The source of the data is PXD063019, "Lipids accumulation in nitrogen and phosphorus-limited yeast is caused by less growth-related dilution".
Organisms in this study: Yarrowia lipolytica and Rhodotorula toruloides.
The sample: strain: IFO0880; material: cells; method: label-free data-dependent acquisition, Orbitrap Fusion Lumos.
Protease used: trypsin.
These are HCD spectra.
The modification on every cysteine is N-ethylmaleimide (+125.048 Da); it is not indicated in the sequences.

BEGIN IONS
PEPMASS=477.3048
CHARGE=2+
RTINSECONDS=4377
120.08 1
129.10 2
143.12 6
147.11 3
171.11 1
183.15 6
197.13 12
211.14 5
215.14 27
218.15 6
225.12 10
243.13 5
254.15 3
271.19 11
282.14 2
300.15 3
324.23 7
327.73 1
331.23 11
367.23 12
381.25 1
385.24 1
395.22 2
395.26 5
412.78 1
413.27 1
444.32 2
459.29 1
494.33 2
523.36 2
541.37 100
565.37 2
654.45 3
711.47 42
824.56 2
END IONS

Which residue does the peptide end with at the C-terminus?
That is lysine (K).

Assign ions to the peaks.
541.37 is y5, 711.47 is y7, 215.14 is a2, 331.23 is y3, 271.19 is y5^2+, 225.12 is b2-18, 324.23 is internal-LPI, 143.12 is internal-LG-28, 218.15 is y2, 183.15 is internal-LP-28, 211.14 is internal-LP, 395.26 is internal-PILA, 243.13 is b2, 300.15 is b3, 147.11 is y1, 654.45 is y6, 444.32 is y4, 282.14 is b3-18, 824.56 is y8, 129.10 is y1-18, 381.25 is internal-LGLP, 327.73 is y6^2+, 171.11 is internal-LG, 412.78 is y8^2+

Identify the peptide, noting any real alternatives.
ELGLPILAK (99%)

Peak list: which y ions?
y1, y2, y3, y4, y5, y6, y7 and y8.